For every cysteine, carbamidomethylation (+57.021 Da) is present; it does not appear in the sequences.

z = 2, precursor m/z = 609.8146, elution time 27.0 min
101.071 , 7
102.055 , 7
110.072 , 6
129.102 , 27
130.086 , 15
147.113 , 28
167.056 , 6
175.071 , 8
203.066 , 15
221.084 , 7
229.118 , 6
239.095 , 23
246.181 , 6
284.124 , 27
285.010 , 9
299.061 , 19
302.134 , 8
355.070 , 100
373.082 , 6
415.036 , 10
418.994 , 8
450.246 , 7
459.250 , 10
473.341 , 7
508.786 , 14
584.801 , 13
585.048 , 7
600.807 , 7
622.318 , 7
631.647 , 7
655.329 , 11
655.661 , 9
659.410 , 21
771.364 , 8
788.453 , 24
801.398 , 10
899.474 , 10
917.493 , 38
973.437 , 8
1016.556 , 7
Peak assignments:
  917.493 y8
  147.113 y1
  284.124 b3-H2O
  129.102 y1-H2O
  788.453 y7
  659.410 y6
  203.066 b2
  130.086 y1-NH3
  508.786 y9^2
  459.250 y8^2
  899.474 y8-H2O
  175.071 a2
  302.134 b3
  973.437 b9
  600.807 prec-H2O^2
  102.055 imm(E)
  1016.556 y9
  473.341 y4
  450.246 y8-H2O^2
  246.181 y2
  229.118 int. VE
Best hit: DSVEEGEKVVK
Est. probability: 0.99
Calculated monoisotopic mass: 1217.6139 Da
Mass error: +0.6 ppm
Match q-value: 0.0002
Measured neutral mass: 1217.615 Da

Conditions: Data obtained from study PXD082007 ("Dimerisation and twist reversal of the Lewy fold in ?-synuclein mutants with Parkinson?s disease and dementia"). The sample was obtained from Homo sapiens. Experimental condition: material: brain; extract: sarkosyl-insoluble fraction; method: label-free LC-MS/MS, Q Exactive Plus. Proteins were subjected to digestion with trypsin. Tandem mass spectra were obtained by HCD.